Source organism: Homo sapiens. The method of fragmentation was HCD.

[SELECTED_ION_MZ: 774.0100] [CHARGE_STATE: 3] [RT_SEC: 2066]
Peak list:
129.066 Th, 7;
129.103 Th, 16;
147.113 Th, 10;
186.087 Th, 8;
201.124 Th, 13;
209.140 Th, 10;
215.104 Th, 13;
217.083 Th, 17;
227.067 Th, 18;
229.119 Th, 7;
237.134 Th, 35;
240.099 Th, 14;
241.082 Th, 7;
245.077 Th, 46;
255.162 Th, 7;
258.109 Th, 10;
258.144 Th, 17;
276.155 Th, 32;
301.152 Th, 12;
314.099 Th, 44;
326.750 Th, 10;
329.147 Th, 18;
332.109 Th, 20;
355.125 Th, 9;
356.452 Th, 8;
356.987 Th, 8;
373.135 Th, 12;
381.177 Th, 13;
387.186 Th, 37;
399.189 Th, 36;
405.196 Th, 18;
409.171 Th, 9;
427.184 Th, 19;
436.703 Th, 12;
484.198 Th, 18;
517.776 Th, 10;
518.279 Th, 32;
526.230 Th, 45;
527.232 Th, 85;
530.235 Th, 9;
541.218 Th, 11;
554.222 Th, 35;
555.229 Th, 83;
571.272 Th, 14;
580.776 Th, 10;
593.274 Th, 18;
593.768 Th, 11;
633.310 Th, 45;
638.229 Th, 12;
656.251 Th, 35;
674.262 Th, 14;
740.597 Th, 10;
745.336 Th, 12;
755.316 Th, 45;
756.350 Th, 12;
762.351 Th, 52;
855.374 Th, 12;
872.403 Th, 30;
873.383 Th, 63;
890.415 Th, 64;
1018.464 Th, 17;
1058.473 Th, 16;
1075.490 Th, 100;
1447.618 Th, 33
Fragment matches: 147.113 is y_1 +K; 276.155 is y_2 +E; 405.196 is y_3 +E; 518.279 is y_4 +L; 633.310 is y_5 +D; 762.351 is y_6 +E; 890.415 is y_7 +Q; 1018.464 is y_8 +Q; 1075.490 is y_9 +G; 1447.618 is y_12 +DEQ; 245.077 is b_2 +ED; 332.109 is b_3 +S; 674.262 is b_7; 872.403 is b_9 +VV; 129.103 is y_1-H2O; 258.144 is y_2-H2O; 387.186 is y_3-H2O; 745.336 is y_6-NH3; 873.383 is y_7-NH3; 436.703 is y_7-H2O++; 1058.473 is y_9-NH3; 593.274 is y_10-H2O++; 593.768 is y_10-NH3++; 227.067 is b_2-H2O; 314.099 is b_3-H2O; 427.184 is b_4-H2O; 484.198 is b_5-H2O; 541.218 is b_6-H2O; 656.251 is b_7-H2O; 755.316 is b_8-H2O; 217.083 is a_2; 186.087 is internal-QG; 201.124 is internal-SL; 215.104 is internal-DV; 229.119 is internal-DL; 240.099 is internal-EQ-H2O; 258.109 is internal-EQ; 329.147 is internal-GGDV; 355.125 is internal-DEQ-H2O; 373.135 is internal-DEQ
Peptide: EDSLGGDVVDEQGQQEDLEEK picked at isotope +1
Match confidence: 0.90
Modified residues: none
Share of listed intensity explained: 67%
Source protein: Interferon-related developmental regulator 2 (IFRD2, Q12894)
Position in protein: 56-76
Precursor neutral mass: 2319.008 Da (M+1 peak)
Residues whose order the peaks leave open: E1-D2, L4-D7, D10-Q12